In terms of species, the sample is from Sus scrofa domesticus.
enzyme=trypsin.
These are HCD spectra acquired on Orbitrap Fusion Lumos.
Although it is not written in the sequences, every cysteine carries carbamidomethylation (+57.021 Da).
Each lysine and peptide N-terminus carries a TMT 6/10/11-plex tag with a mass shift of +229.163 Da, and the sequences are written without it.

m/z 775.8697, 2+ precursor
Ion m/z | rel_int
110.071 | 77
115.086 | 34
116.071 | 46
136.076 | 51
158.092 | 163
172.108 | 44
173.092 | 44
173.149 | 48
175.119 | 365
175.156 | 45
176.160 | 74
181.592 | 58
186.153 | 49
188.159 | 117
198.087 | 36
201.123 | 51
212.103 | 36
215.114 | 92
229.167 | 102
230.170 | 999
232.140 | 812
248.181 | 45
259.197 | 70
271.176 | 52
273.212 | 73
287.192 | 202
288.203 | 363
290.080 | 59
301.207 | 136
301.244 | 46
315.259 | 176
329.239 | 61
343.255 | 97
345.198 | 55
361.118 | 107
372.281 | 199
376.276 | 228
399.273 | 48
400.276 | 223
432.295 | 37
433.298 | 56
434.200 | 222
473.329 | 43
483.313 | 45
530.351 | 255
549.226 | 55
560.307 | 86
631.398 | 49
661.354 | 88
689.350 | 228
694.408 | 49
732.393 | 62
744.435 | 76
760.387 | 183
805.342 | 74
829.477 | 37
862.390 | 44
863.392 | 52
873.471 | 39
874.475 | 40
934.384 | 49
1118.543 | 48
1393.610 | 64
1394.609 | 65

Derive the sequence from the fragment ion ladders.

Taking the precursor at m/z 775.8697 with its charge of 2+, we get a neutral mass of 1549.725 Da.

y ions in order from the C-terminus, measured from water plus a proton (19.018):
y1 175.119: +156.101 = R
y2 232.140: +57.021 = G
y4 434.200: +202.060 = a gap consistent with A + M, or D + S
y5 549.226: +115.026 = D
y(n) 862.390: +313.164 = a stretch that the mass alone does not identify
Last y ion to whole peptide (MH+): 688.34 = a stretch that the mass alone does not identify

b series, N-terminal end first, starting from the mass of a proton (1.007):
b1 287.192: +286.185 = G with the terminal +229.16
b2 400.276: +113.084 = L/I
b3 560.307: +160.031 = C(+57.02)
b4 689.350: +129.043 = E
b5 760.387: +71.037 = A
b6 873.471: +113.084 = L/I

Across the two ladders, b 873.471 to the complement of y 549.226: 129.04 = E

These steps get as far as GLCEALED(202.060 Da)GR, leaving the gaps open. L stands for leucine or isoleucine, which have the same mass.

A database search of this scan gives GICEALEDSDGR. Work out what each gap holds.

Gap 202.060 -> SD (202.059)
Peptide mass: 1549.725 Da (calculated).

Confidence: 99%
Explained peaks: 230.170 [cleaved tag]; 232.140 [y(2)]; 175.119 [y(1)]; 689.350 [b(4)]; 400.276 [b(2)]; 434.200 [y(4)]; 287.192 [b(1)]; 372.281 [a(2)]; 760.387 [b(5)]; 158.092 [y(1)-NH3]; 361.118 [CEA internal]; 215.114 [y(2)-NH3]; 661.354 [a(4)]; 560.307 [b(3)]; 259.197 [a(1)]; 732.393 [a(5)]; 549.226 [y(5)]; 862.390 [y(8)]; 874.475 [b(6) 13C]; 873.471 [b(6)]